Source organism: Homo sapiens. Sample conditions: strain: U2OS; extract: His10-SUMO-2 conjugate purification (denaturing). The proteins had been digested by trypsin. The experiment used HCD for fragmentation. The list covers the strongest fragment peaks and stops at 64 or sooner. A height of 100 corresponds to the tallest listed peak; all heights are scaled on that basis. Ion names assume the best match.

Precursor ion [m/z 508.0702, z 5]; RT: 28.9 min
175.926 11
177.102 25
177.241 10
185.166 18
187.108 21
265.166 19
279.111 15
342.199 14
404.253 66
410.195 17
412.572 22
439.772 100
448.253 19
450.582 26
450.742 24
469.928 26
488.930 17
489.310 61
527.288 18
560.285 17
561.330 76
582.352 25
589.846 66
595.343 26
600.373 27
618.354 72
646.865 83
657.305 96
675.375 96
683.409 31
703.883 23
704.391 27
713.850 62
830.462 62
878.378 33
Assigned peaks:
y5 582.35
y7++ 404.25
y8++ 439.77
y9++ 489.31
y11++ 561.33
y12++ 589.85
y13++ 618.35
y13+++ 412.57
y14++ 646.87
y15++ 675.38
y15+++ 450.58
y16++ 703.88
b6 600.37
b8 830.46
b7-H2O 683.41
int SV 187.11
y16++ iso1 704.39
Call: KVASTLTEEGGGGGGGGGSVAPKPPRGR 0.90
Modified residues: none; Molecular formula: C105H178N36O37; Theoretical neutral mass: 2535.3154 Da; Precursor error: -0.3 ppm; Explained intensity: 65%; Cleavages seen: 12 of 27; Protein match: Zinc finger protein 384 (ZNF384, Q8TF68); Protein positions: 167-194; Organism: Homo sapiens; Observed mass: 2535.315 Da; Residues whose order the peaks leave open: K1-L6, T7-E8, E9-G12, G18-S19, P22-K23, P24-R28